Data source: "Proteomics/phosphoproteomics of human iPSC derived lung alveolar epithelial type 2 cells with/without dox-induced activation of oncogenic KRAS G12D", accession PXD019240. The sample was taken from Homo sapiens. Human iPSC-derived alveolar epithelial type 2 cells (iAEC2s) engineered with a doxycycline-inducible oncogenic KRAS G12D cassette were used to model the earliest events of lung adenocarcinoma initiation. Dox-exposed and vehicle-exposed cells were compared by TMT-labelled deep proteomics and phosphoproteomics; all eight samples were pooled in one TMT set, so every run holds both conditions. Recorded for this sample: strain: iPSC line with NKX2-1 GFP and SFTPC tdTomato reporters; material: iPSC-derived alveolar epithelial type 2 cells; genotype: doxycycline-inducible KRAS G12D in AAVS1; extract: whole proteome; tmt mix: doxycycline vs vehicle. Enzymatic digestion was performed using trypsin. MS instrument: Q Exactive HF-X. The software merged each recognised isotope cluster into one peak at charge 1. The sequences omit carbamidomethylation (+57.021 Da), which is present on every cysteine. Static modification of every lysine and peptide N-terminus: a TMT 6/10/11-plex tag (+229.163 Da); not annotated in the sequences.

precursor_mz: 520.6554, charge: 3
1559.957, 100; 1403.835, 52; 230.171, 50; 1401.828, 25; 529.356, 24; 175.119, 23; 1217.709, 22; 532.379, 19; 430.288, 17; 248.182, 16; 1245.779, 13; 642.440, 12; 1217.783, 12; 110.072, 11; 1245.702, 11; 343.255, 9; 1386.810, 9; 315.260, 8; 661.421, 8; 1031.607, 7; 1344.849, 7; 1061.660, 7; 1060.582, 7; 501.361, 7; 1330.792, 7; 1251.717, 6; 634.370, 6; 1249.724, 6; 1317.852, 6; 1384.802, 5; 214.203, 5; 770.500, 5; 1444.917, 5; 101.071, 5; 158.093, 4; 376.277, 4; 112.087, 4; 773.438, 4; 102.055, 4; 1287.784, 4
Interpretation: ISVLQEEKR 0.90; LSVLQEEKR 0.05
Mods: only the fixed ones; Calculated monoisotopic mass: 1558.9448 Da; Error: -0.3 ppm; Matched intensity: 60%; Bond coverage: 8 of 8; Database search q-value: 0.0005; Neutral mass: 1558.944 Da; Residues the ladder does not order: none
Assignments (first sequence):
p 1559.957
whole tag 230.171
b3 529.356
y1 175.119
y8 1217.709
y2 532.379
b2 430.288
b4 642.440
b1 343.255
a1 315.260
y3 661.421
y6 1031.607
a3 501.361
b5 770.500
Imm-Q 101.071
y1-17 158.093
Imm-R-17 112.087
y4-17 773.438
Imm-E 102.055